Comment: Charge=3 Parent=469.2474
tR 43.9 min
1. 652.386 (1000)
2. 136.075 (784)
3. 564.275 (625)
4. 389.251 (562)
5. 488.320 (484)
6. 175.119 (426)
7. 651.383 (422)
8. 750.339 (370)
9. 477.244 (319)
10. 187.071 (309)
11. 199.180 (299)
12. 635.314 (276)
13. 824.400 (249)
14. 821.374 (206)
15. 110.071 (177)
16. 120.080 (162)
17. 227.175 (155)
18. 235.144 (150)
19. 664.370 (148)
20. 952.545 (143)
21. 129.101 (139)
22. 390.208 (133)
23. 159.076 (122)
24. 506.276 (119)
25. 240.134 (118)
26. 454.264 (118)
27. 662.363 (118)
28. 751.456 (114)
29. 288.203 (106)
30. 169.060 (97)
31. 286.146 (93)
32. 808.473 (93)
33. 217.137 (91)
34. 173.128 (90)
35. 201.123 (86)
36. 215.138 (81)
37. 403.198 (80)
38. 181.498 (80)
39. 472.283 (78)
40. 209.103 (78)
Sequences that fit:
  LLASSLADASSSQR [0.99]
Modifications: none; Chemical formula: C57H100N18O23; Precursor mass error: -0.4 ppm; Explained intensity: 33%; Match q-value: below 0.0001; Protein: SWI2/SNF2 Brahma-like putative (TGME49_320300, A0A125YUI6); Position in protein: 327-340; Taxon: Toxoplasma gondii; Measured neutral mass: 1404.720 Da
Identified fragments: 564.275 is y5; 175.119 is y1; 750.339 is y7; 477.244 is y4; 199.180 is a2; 635.314 is y6; 821.374 is y8; 227.175 is b2; 390.208 is y3; 454.264 is b5-H2O; 286.146 is y2-NH3; 472.283 is b5

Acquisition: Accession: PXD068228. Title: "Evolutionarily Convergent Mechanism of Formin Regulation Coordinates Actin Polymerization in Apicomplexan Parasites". The sample was taken from Toxoplasma gondii ME49. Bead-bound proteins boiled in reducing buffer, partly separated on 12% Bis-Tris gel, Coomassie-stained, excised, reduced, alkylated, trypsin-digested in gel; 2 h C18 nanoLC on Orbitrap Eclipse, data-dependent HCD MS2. Sample conditions: strain: ME49; extract: in-gel tryptic digest. Digestion enzyme: trypsin. Measurements were performed with Orbitrap Eclipse as the instrument.